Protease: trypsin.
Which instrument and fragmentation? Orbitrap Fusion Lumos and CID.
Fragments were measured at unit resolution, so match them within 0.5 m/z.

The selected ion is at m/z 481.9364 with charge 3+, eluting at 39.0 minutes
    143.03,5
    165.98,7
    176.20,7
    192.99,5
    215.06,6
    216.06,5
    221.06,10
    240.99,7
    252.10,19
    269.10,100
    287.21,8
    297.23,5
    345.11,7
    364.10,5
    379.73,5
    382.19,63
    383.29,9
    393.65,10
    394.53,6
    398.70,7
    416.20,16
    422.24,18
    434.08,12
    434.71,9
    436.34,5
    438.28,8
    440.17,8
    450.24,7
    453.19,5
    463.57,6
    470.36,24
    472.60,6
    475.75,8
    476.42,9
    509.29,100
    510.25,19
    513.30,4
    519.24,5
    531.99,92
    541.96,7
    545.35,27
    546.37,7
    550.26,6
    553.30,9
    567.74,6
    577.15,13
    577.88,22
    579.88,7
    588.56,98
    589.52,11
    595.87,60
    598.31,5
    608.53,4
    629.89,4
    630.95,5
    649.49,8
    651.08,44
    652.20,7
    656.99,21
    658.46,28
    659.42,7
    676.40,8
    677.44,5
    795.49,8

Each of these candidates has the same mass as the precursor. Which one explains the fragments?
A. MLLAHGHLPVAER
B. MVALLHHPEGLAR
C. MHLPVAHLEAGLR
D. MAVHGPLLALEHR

C = MHLPVAHLEAGLR.

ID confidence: high, 99%
Ion assignments:
b(2): 269.10
y(3): 345.11
b(3): 382.19
b(3) 13C: 383.29
b(7)²⁺: 393.65
y(4): 416.20
y(8)²⁺: 434.08
y(12)³⁺: 438.28
b(8)²⁺: 450.24
y(10)²⁺: 531.99
y(5): 545.35
y(5) 13C: 546.37
y(11)²⁺: 588.56
b(6): 649.49
y(12)²⁺: 656.99
y(6): 658.46
y(6) 13C: 659.42
y(7): 795.49